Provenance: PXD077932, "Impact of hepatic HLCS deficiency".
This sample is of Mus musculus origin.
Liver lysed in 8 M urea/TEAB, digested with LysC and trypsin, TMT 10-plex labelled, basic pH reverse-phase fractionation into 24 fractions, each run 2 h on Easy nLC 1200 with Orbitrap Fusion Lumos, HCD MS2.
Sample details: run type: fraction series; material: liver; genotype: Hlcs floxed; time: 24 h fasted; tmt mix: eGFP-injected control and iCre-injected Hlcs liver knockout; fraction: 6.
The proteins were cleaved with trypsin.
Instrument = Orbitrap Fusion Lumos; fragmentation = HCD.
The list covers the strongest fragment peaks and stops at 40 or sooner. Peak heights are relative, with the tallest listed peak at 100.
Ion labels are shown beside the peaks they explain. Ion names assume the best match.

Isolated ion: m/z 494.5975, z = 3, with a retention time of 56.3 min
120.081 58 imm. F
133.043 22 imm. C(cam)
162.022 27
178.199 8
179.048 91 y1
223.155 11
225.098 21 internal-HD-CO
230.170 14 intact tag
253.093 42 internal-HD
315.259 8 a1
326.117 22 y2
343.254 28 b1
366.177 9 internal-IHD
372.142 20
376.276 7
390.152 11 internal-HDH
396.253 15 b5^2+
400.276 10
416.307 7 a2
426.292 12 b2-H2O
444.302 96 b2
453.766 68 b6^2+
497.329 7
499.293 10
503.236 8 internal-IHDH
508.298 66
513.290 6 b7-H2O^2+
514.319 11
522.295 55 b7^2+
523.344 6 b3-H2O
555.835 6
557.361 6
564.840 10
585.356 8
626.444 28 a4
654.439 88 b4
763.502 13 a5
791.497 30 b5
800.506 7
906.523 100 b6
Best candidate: [TMT6plex]-LTPIHDHIFC[Carbamidomethyl] (0.99)
Theoretical neutral mass: 1480.7700 Da; Error: +0.5 ppm; Share of listed intensity explained: 80%; Protein match: Proteasome subunit beta type-6 (Psmb6, Q60692); Observed mass: 1480.771 Da